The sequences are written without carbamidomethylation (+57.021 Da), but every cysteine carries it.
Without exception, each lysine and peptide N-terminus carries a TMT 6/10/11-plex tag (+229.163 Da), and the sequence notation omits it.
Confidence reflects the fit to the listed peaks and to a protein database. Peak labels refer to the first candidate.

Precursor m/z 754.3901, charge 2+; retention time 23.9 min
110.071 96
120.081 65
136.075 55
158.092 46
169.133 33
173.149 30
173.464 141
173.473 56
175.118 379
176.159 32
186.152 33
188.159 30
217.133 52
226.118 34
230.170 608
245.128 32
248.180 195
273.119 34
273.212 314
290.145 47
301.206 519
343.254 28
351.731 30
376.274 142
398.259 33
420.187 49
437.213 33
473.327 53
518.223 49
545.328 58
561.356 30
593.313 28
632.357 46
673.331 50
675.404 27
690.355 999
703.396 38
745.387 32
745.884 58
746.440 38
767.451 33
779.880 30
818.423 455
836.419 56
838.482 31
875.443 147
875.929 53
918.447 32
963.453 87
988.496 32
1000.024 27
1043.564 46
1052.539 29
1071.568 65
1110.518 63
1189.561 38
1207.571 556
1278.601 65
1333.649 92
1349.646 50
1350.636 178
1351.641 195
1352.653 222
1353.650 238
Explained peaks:
ion	m/z
y1	175.118
y2	290.145
y3	437.213
y6	690.355
y9	963.453
y10	1110.518
y11	1207.571
b1	301.206
b2	398.259
b3	545.328
b4	632.357
b5	703.396
b6	818.423
b7	875.443
b9	1071.568
b11	1333.649
y1-NH3	158.092
y2-NH3	273.119
y3-NH3	420.187
y6-NH3	673.331
y11-H2O	1189.561
a1	273.212
a5	675.404
a9	1043.564
parent-H2O²⁺	745.387
int(PF-CO)	217.133
int(PF)	245.128
int(PFSAD)	518.223
imm F	120.081
whole tag	230.170
Best candidate: APFSADGPVFDR (confident)
PTMs: only the fixed ones; Theoretical neutral mass: 1506.7670 Da; Bonds covered: 10 of 11; From protein: RNA recognition motif-containing protein (CTHT_0033710, G0S5V0); Location: 341-352; Taxon: Chaetomium thermophilum

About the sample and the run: The biological material was derived from Thermochaetoides thermophila. Experimental condition: strain: CGMCC 3.17990; material: mycelium; medium: CCM medium; time: 3 days growth; temperature: 30, 50 and 55 °C mixed in one TMT set; fraction: 18. Enzymatic digestion was performed using trypsin. Fragment spectra were generated by HCD and measured on Q Exactive Plus.